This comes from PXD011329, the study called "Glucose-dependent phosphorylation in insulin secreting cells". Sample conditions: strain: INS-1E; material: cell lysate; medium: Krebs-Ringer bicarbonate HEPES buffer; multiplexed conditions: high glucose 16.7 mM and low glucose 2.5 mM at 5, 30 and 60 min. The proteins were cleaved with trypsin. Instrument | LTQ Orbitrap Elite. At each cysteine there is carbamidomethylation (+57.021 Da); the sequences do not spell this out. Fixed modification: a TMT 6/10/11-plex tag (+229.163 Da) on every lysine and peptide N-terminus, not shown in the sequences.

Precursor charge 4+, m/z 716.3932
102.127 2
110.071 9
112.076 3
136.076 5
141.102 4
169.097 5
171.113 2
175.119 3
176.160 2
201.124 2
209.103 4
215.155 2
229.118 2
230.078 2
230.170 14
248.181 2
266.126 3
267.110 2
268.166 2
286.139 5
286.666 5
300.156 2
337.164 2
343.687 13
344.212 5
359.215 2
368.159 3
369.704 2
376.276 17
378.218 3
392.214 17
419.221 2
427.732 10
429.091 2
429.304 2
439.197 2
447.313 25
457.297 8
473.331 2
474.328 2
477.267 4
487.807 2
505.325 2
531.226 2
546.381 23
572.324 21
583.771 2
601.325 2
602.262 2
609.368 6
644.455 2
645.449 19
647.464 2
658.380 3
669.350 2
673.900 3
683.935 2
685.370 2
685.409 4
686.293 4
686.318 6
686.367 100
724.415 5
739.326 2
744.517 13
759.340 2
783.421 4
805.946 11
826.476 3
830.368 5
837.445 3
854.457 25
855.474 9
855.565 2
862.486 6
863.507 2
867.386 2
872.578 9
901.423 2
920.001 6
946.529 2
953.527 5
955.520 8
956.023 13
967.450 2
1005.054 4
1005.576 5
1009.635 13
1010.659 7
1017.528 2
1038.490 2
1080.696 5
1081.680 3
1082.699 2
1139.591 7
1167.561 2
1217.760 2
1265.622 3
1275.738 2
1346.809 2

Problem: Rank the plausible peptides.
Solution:
* NIDNPAVADIYTEHAHQVVVAK: 0.99

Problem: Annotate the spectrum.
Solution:
y1 376.276
y2 447.313
y3 546.381
y4 645.449
y5 744.517
y6 872.578
y7 1009.635
y7^2 505.325
y9^2 609.368
y11^2 724.415
y12^2 805.946
y13^2 862.486
y14^2 920.001
y15^2 955.520
y16^2 1005.054
b1 344.212
b2 457.297
b3 572.324
b4 686.367
b5 783.421
b6 854.457
b7 953.527
b9 1139.591
a2 429.304
internal PA-CO 141.102
internal PA 169.097
internal AV 171.113
internal ID-CO 201.124
internal HA 209.103
internal ID 229.118
internal DN 230.078
internal HQ 266.126
internal EH 267.110
internal PAV 268.166
internal VAD 286.139
internal ADI 300.156
internal AHQ 337.164
internal TEH 368.159
internal TEHA 439.197
imm. H 110.071
imm. Y 136.076
whole tag 230.170
y15^2 13C 956.023

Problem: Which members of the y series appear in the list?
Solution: y1, y2, y3, y4, y5, y6, y7, y9, y11, y12, y13, y14, y15 and y16.

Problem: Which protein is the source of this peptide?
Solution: WD repeat-containing protein 1 (Wdr1, Q5RKI0), residues 44 to 65.